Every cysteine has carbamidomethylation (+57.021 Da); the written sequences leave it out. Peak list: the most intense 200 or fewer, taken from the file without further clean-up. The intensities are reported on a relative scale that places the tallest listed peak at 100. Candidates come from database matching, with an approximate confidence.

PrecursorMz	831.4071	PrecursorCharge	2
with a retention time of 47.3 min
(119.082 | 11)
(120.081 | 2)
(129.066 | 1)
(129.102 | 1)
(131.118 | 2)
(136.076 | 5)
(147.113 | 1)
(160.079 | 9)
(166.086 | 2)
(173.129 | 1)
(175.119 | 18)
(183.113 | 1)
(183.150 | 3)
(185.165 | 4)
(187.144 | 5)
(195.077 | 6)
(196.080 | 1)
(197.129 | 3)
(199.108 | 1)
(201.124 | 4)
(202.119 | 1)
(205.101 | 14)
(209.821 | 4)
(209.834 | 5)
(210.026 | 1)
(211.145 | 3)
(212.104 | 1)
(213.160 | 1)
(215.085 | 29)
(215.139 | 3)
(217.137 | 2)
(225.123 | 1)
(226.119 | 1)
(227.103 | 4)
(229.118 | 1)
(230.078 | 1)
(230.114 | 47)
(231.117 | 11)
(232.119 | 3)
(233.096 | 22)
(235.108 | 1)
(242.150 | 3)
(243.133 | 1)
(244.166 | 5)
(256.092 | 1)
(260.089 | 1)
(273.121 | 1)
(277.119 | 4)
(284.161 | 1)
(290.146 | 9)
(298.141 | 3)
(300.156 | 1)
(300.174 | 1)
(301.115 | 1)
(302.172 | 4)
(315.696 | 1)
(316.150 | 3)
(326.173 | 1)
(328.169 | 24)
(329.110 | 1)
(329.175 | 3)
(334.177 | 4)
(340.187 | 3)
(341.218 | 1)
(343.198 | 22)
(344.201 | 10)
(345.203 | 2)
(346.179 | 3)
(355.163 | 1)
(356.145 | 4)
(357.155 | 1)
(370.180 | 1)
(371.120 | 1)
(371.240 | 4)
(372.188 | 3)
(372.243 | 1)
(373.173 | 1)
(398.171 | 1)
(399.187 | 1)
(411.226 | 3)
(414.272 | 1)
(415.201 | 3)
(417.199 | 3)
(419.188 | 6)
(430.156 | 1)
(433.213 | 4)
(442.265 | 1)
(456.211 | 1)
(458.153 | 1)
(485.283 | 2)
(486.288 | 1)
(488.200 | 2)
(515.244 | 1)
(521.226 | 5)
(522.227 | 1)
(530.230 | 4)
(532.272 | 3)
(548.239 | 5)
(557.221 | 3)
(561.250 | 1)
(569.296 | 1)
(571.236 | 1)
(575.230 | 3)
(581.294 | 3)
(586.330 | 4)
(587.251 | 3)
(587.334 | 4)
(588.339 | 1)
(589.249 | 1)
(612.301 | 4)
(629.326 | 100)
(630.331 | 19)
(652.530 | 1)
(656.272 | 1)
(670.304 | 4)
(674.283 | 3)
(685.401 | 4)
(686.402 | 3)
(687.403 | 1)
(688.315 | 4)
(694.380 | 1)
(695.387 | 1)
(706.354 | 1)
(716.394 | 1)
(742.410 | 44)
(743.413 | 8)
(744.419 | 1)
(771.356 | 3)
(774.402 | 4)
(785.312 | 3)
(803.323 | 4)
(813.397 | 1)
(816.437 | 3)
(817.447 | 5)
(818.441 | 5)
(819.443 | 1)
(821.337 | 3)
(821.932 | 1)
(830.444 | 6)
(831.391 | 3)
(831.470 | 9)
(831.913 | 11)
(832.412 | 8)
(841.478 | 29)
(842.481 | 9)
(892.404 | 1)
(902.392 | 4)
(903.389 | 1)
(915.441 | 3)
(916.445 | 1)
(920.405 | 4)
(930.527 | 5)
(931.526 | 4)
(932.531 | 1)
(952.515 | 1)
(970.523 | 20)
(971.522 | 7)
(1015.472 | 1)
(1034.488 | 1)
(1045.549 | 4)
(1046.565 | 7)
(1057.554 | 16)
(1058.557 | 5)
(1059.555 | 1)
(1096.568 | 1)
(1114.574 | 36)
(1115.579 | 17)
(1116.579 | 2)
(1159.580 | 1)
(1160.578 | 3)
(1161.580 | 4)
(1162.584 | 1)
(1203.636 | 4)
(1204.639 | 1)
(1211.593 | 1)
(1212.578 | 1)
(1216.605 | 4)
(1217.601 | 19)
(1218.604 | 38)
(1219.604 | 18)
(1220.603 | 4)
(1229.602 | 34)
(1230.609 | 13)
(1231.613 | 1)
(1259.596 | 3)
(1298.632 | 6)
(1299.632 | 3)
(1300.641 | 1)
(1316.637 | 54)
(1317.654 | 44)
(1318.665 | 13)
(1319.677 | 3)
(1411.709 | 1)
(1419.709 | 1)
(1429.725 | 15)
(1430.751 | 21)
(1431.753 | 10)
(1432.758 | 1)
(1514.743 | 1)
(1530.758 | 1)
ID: MTLSDGSEVLPIEDR
Chance of being right: 99%
Modified residues: none
Formula: C69H116N18O27S
Monoisotopic mass: 1660.7978 Da
Share of listed intensity explained: 55%
Backbone bonds with an ion: 14 of 14
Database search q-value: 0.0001
Marked peaks: 629.326 y5, 1316.637 y12, 742.410 y6, 1114.574 y10, 1229.602 y11, 215.085 b2-H2O, 841.478 y7, 328.169 b3-H2O, 233.096 b2, 970.523 y8, 630.331 y5 isotope, 175.119 y1, 1115.579 y10 isotope, 1057.554 y9, 1429.725 y13, 205.101 a2, 1230.609 y11 isotope, 290.146 y2, 842.481 y7 isotope, 743.413 y6 isotope, 971.522 y8 isotope, 419.188 y3, 1298.632 y12-H2O, 187.144 internal TL-CO, 1058.557 y9 isotope, 548.239 b5, 433.213 b4, 201.124 internal LS, 185.165 internal VL-CO, 803.323 b8-H2O, 612.301 y5-NH3, 530.230 b5-H2O, 302.172 internal TLS, 920.405 b9, 902.392 b9-H2O, 215.139 internal TL, 346.179 b3, 316.150 internal LSD, 298.141 internal LSD-H2O, 340.187 internal PIE, 211.145 internal LP, 1299.632 y12-H2O isotope, 183.150 internal LP-CO, 329.175 b3-H2O isotope, 674.283 b7-H2O, 587.251 b6-H2O, 197.129 internal TL-H2O, 415.201 b4-H2O, 821.337 b8, 417.199 internal TLSD, 532.272 y4, 1116.579 y10 2nd isotope, 173.129 internal LS-CO, 373.173 internal LSDG, 284.161 internal TLS-H2O, 1096.568 y10-H2O, 1231.613 y11 2nd isotope, 1015.472 b10-H2O, 1411.709 y13-H2O, 952.515 y8-H2O, 260.089 internal SDG, 213.160 internal VL, 515.244 y4-NH3, 1211.593 y11-H2O, 273.121 y2-NH3, 744.419 y6 2nd isotope, 903.389 b9-H2O isotope, 706.354 y13-H2O^2, 1300.641 y12-H2O 2nd isotope, 1059.555 y9 2nd isotope, 229.118 internal EV, 1212.578 y11-NH3, 225.123 internal IE-H2O, 892.404 a9, 243.133 internal IE, 183.113 internal LS-H2O, 1530.758 y14

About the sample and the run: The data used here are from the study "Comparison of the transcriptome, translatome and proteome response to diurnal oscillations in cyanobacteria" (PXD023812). This one is from Synechocystis sp. PCC 6803 substr. GT-I. The protease used was trypsin. Instrument = Q Exactive HF; fragmentation = HCD.